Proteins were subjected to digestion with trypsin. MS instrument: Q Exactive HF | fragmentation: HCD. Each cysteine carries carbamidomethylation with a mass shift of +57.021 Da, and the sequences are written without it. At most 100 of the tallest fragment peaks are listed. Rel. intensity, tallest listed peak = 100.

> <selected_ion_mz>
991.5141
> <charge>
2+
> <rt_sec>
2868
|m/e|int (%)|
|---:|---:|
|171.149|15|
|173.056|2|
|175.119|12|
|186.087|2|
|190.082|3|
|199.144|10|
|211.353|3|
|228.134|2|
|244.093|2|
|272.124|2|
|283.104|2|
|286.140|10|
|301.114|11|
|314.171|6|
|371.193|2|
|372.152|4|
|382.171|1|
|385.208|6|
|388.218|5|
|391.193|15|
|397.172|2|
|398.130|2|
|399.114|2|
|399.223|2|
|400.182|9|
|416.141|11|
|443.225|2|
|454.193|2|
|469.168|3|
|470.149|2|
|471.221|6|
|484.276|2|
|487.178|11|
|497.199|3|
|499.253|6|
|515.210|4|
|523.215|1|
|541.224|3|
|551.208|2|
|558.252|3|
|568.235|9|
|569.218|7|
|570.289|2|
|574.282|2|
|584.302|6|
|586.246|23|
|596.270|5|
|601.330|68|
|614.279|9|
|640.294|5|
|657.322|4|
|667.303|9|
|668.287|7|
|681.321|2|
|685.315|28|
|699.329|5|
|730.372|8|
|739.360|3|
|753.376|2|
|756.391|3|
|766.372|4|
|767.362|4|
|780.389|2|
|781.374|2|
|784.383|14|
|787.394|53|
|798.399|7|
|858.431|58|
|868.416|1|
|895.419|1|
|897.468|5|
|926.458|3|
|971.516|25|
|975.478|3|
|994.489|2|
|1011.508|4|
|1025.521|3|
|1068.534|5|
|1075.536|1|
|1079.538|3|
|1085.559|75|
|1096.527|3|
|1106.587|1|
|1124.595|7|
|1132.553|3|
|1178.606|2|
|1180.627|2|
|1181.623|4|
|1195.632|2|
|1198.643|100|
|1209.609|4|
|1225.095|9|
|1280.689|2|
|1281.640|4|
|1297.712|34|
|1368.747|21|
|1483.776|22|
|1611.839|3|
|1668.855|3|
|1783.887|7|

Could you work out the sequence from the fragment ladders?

The neutral mass calculated from the precursor m/z 991.5141 and charge 2+ is 1981.014 Da.

Starting from water plus a proton (19.018), the y series reads from the C-terminus:
y1 175.119: +156.101 = R
y3 391.193: +216.074 = possibly D + T, or E + S
y5 601.330: +210.137 = possibly L/I + P
y6 730.372: +129.042 = E
y7 787.394: +57.022 = G
y8 858.431: +71.037 = A
y9 971.516: +113.085 = L/I
y10 1085.559: +114.043 = N
y11 1198.643: +113.084 = L/I
y12 1297.712: +99.069 = V
y13 1368.747: +71.035 = A
y14 1483.776: +115.029 = D
y15 1611.839: +128.063 = Q
y16 1668.855: +57.016 = G
y17 1783.887: +115.032 = D
Subtract the last y ion from the whole peptide (MH+): 198.13 = possibly V + V

In the b series, reading runs from the N-terminus and begins at a proton (1.007):
b2 199.144: +198.137 = possibly V + V
b3 314.171: +115.027 = D
b4 371.193: +57.022 = G
b5 499.253: +128.060 = Q
b6 614.279: +115.026 = D
b7 685.315: +71.036 = A
b8 784.383: +99.068 = V
b9 897.468: +113.085 = L/I
b10 1011.508: +114.040 = N
b11 1124.595: +113.087 = L/I
b12 1195.632: +71.037 = A

These singly charged ions give only part of the sequence: [gap 198.137]DGQDAVLNLAGE[gap 210.137][gap 216.074]R. L is written for L/I.

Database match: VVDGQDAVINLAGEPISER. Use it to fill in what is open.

VV weighs 198.137, for the gap of 198.137.
PI weighs 210.137, for the gap of 210.137.
SE weighs 216.075, for the gap of 216.074.
Its calculated mass is 1981.012 Da, and the precursor gives 1981.014.

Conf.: very strong
Explained peaks: [(1198.643, "y11"), (1085.559, "y10"), (601.330, "y5"), (858.431, "y8"), (787.394, "y7"), (1297.712, "y12"), (685.315, "b7"), (971.516, "y9"), (1483.776, "y14"), (1368.747, "y13"), (171.149, "a2"), (391.193, "y3"), (784.383, "b8"), (175.119, "y1"), (301.114, "internal-DGQ"), (416.141, "internal-DGQD"), (199.144, "b2"), (286.140, "internal-DAV"), (614.279, "b6"), (400.182, "internal-VDGQ"), (667.303, "b7-H2O"), (730.372, "y6"), (668.287, "b7-NH3"), (1124.595, "b11"), (1783.887, "y17"), (314.171, "b3"), (499.253, "b5"), (584.302, "y5-NH3"), (897.468, "b9"), (596.270, "b6-H2O"), (1068.534, "y10-NH3"), (1181.623, "y11-NH3"), (766.372, "b8-H2O"), (657.322, "a7"), (372.152, "internal-GQDA"), (1011.508, "b10"), (767.362, "b8-NH3"), (1668.855, "y16"), (756.391, "a8"), (1611.839, "y15"), (244.093, "internal-QD"), (371.193, "b4"), (186.087, "internal-GQ"), (1280.689, "y12-NH3"), (399.223, "internal-DAVI"), (1195.632, "b12"), (173.056, "internal-DG"), (1180.627, "y11-H2O"), (228.134, "internal-IN"), (1178.606, "b12-NH3"), (272.124, "internal-VDG"), (994.489, "b10-NH3"), (1106.587, "b11-H2O")]